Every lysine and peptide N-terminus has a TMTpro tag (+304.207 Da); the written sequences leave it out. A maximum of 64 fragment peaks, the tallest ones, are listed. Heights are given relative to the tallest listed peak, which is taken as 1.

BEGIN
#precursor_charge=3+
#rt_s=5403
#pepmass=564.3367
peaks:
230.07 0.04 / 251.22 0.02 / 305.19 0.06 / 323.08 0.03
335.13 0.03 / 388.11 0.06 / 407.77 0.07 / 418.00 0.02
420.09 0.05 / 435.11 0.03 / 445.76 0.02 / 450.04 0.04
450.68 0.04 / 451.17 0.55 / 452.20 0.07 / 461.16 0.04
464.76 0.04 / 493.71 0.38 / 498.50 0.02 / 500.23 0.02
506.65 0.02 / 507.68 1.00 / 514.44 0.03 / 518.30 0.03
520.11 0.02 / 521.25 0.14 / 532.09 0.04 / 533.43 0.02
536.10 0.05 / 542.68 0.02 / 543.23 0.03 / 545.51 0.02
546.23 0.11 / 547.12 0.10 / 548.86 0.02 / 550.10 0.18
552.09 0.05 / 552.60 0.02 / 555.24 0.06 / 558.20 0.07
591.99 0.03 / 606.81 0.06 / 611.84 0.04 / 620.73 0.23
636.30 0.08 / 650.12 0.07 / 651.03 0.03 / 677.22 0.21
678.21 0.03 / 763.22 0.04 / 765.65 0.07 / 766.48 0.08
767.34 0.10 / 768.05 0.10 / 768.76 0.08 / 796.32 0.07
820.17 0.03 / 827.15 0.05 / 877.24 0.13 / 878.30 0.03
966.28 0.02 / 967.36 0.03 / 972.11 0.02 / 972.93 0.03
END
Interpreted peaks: 507.68 [b7(2+)]; 451.17 [y1]; 620.73 [b9(2+)]; 677.22 [y3]; 521.25 [y7(2+) or b2]; 877.24 [b6]; 546.23 [y2-18]; 636.30 [y9(2+)]; 650.12 [b3]; 452.20 [y1 isotope]; 420.09 [b1]; 763.22 [b4]; 464.76 [y6(2+)]; 678.21 [y3 isotope]; 651.03 [b3 isotope]; 878.30 [b6 isotope]; 820.17 [b5]
Best candidate: DTEIGGHLIK
Probability correct: 99%
Mods: only the fixed ones
Precursor error: -1.7 ppm
Explained intensity: 53%
Cleavages seen: 7 of 9
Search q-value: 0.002
Precursor neutral mass: 1689.988 Da

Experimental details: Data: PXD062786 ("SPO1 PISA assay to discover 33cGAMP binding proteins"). This sample is of Bacillus phage SPO1 origin. Sample conditions: material: phage-infected cell lysate; extract: soluble protein after heat treatment (PISA); multiplexed conditions: buffer control, 3′3′-cGAMP 200 µM, 3′3′-cGG 200 µM; heat gradient 48–58 °C. Protein digestion was performed with trypsin. The measurements used Orbitrap Eclipse as the mass spectrometer and CID for fragmentation. Low-resolution MS/MS; allow 0.5 m/z on fragment masses.